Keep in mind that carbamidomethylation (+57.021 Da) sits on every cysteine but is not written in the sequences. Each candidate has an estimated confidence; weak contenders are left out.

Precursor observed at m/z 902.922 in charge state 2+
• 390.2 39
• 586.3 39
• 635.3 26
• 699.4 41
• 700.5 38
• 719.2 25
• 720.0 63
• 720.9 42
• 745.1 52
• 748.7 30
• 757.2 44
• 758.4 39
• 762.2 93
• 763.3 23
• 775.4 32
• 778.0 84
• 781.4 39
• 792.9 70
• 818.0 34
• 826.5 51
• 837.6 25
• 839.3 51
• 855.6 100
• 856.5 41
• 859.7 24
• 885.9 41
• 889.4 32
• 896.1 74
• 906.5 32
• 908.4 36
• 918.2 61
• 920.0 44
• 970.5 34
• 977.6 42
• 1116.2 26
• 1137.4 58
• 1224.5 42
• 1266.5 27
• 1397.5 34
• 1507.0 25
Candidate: (+42.01)-AGQEDEYDPILDNKR
Certainty: 0.90
PTMs: acetylation on the N-terminus
Theoretical neutral mass: 1803.8275 Da
Explained intensity: 15%
Bond coverage: 4 of 14
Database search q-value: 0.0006
Stretches of unproven order: A1-G2, E4-Y7, P9-R15
Fragment annotation: 855.6 y7; 856.5 y7 iso1; 970.5 y8; 818.0 y13^2; 1507.0 y12; 837.6 y14-18^2 or y7-18

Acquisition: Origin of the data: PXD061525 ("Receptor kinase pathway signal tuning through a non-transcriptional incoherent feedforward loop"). The sample was obtained from Arabidopsis thaliana. Experimental condition: treatment: CLE45 peptide; material: roots; dose: 20 nM; time: 3 h treatment; extract: anti-GFP immunoprecipitate, gel lane 15-250 kDa. The peptides result from digestion with trypsin. Instrument = Orbitrap Fusion. The fragment scans are low resolution (about ±0.5 m/z).